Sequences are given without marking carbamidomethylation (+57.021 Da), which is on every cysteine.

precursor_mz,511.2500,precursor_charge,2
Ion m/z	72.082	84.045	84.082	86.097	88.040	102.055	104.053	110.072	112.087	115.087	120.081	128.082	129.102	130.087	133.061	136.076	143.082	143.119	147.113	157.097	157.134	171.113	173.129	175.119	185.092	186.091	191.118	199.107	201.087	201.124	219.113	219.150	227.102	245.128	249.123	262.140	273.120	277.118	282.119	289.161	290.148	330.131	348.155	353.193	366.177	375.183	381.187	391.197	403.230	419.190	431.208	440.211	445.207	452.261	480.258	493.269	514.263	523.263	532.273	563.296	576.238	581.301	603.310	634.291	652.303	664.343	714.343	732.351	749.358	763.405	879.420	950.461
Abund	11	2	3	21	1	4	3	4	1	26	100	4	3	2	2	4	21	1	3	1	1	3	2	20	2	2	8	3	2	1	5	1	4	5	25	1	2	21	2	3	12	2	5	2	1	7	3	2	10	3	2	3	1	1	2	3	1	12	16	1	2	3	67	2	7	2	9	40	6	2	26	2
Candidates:
* AAFEAEIDR (99%)
PTMs: none
Formula: C44H68N12O16
Stretches of unproven order: none
Ions assigned:
- E-18 immonium, 84.045
- L/I immonium, 86.097
- D immonium, 88.040
- E immonium, 102.055
- R-17 immonium, 112.087
- a2, 115.087
- F immonium, 120.081
- b2, 143.082
- y1, 175.119
- internal-AF-28, 191.118
- internal-EA, 201.087
- internal-AF, 219.113
- internal-FE-28, 249.123
- y2-17, 273.120
- internal-FE, 277.118
- b3, 290.148
- internal-EAE, 330.131
- internal-AFE, 348.155
- a4, 391.197
- y3, 403.230
- b4, 419.190
- y7-18^2+, 431.208
- y7^2+, 440.211
- y4-18, 514.263
- y4, 532.273
- y5, 603.310
- b7-18, 714.343
- b7, 732.351
- y7, 879.420
- y8, 950.461
Likely also present: VSGHVTISPEGSGFR, charge 3, m/z 510.59; its peaks: b4 381.187, b5 480.258, y5 523.263, b6 581.301, y6 652.303, y7 749.358

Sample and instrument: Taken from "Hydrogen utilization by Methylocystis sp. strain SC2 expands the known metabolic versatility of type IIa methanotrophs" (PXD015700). Source organism: Methylocystis hydrogenophila. Experimental condition: strain: SC2; material: cells. The protease used was trypsin. Which instrument? Q Exactive.